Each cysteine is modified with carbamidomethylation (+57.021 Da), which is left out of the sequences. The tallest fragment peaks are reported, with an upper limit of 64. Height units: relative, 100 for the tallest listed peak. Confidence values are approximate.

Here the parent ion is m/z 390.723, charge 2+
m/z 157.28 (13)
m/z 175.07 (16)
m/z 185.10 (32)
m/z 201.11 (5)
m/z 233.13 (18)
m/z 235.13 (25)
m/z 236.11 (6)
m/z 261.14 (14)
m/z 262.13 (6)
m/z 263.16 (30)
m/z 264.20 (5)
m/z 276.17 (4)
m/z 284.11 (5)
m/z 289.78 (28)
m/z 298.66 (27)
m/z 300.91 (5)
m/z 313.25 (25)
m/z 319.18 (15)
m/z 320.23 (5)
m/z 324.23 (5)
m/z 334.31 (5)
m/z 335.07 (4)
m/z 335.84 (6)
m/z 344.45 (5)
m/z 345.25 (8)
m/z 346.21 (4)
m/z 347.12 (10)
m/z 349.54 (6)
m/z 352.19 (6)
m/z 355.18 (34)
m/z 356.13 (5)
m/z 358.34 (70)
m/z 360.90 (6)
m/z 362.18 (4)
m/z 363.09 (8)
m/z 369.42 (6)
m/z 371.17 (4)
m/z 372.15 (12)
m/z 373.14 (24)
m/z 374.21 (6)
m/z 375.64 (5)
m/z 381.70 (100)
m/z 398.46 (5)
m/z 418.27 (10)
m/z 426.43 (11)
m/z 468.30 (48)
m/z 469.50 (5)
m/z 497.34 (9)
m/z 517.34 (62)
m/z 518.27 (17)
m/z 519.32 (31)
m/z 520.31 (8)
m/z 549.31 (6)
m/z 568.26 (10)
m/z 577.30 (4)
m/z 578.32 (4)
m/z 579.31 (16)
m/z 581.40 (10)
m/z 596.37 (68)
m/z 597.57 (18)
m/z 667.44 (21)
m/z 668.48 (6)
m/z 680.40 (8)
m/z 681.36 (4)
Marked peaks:
284.11  y2 +QH
355.18  y3 +A
468.30  y4 +L
596.37  y5 +Q
298.66  y5²⁺
667.44  y6 +A
185.10  b2 +IA
313.25  b3 +Q
426.43  b4 +L
497.34  b5 +A
579.31  y5-NH3
157.28  a2
381.70  parent-H2O²⁺
356.13  y3 13C
469.50  y4 13C
597.57  y5 13C
668.48  y6 13C
Putative peptide: IAQLAQH [0.95]
Modified residues: none; Share of listed intensity explained: 44%; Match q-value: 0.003; From protein: Aminotransferase, class V (MXAN_5155, Q1D215); Position in protein: 374-380; Organism: Myxococcus xanthus; Measured neutral mass: 779.431 Da; Cleavage: one end was not made by the enzyme; Residues the ladder does not order: Q6-H7

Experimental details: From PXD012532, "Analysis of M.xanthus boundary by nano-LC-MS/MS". The sample is from Myxococcus xanthus DK 1622. Experimental condition: strain: DK1622; material: colony cells from interaction zone; medium: CTT agar (1.5%); pairing: wild type with wild type (non-boundary); genotype: wild type. The digestion used trypsin. Mass spectrometer: LTQ Orbitrap Velos. Fragmentation method: CID. Expect fragment mass errors of up to 0.5 m/z.